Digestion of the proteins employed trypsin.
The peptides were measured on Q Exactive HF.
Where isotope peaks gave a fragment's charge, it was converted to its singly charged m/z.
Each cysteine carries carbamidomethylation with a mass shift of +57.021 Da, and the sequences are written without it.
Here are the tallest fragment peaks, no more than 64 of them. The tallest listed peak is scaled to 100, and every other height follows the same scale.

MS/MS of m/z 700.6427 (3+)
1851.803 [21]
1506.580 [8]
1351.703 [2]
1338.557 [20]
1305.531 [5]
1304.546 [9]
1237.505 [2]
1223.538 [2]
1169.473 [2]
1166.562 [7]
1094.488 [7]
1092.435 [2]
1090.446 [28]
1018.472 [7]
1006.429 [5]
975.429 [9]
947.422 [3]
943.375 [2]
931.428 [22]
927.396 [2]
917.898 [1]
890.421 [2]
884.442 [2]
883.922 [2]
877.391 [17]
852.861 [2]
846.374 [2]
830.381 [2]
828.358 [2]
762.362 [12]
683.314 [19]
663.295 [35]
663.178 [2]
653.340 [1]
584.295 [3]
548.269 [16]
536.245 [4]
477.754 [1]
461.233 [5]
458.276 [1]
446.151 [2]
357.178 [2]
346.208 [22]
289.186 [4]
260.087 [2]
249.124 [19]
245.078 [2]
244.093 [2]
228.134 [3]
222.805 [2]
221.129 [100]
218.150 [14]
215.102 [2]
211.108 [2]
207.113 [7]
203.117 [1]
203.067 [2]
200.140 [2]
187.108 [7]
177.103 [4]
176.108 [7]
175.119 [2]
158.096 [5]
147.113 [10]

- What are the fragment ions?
  m/z 147.113: y_1
m/z 218.150: y_2
m/z 289.186: y_3
m/z 346.208: y_4
m/z 461.233: y_5
m/z 548.269: y_6
m/z 663.295: y_7
m/z 762.362: y_8
m/z 877.391: y_9
m/z 1006.429: y_10
m/z 852.861: y_15(2+)
m/z 1851.803: y_16
m/z 249.124: b_2
m/z 653.340: b_5
m/z 931.428: b_7
m/z 1094.488: b_8
m/z 1223.538: b_9
m/z 1338.557: b_10
m/z 200.140: y_2-H2O
m/z 917.898: y_16-NH3(2+)
m/z 221.129: a_2
m/z 187.108: int DV-CO
m/z 203.067: int DS
m/z 215.102: int DV
m/z 244.093: int DGA
m/z 245.078: int ED
m/z 260.087: int SDG
m/z 536.245: int TRYD

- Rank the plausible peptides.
  TFFTRYDYEDVDSDGAAK
ID confidence: high

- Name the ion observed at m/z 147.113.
  m/z 147.113 = y_1; the last residue (K), charge 1+.

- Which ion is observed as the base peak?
  At m/z 221.129: a_2, corresponding to the first 2 residues (TF), charge 1+, minus CO.

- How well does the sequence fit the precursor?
  Since the calculated m/z is 700.6446, the error works out to -2.7 ppm.

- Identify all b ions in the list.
  b2, b5, b7, b8, b9 and b10.